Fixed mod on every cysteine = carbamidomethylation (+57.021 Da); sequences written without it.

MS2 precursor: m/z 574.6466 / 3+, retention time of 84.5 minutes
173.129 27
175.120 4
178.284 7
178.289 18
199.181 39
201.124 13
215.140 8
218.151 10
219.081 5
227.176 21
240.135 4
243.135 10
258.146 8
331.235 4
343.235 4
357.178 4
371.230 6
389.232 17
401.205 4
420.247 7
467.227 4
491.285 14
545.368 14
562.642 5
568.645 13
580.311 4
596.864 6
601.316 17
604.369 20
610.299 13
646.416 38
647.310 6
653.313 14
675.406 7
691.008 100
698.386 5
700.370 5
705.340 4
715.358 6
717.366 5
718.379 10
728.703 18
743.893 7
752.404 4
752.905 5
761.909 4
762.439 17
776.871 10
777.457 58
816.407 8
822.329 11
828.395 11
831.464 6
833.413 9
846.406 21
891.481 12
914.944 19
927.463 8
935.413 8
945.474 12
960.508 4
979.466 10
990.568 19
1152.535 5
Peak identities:
y2 +AK: 218.151
y3 +I: 331.235
y5 +TL: 545.368
y6 +T: 646.416
y7 +M: 777.457
y7++: 389.232
y10 +GGV: 990.568
b2 +SL: 201.124
b3 +G: 258.146
b4 +I: 371.230
b6 +ET: 601.316
b9 +MGG: 846.406
b10 +V: 945.474
y15-H2O++: 752.404
b3-H2O: 240.135
b9-H2O: 828.395
b10-H2O: 927.463
a2: 173.129
a4: 343.235
parent-H2O+++: 568.645
int(GIET): 401.205
y15-H2O++ iso1: 752.905
Proposed peptide: SLGIETMGGVMTTLIAK
Estimated confidence: high, 99%
Modified residues: none | Backbone bonds with an ion: 11 of 16 | Precursor neutral mass: 1720.918 Da | Order not shown by the fragments: S1-L2, E5-T6, T13-L14, A16-K17

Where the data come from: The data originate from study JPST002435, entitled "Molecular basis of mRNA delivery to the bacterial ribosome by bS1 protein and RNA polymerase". The sample material stems from Escherichia coli. Experimental condition: fraction: peptide SEC fraction 8. The enzyme used for digestion was trypsin. Spectra from Orbitrap Fusion Lumos, fragmentation method HCD.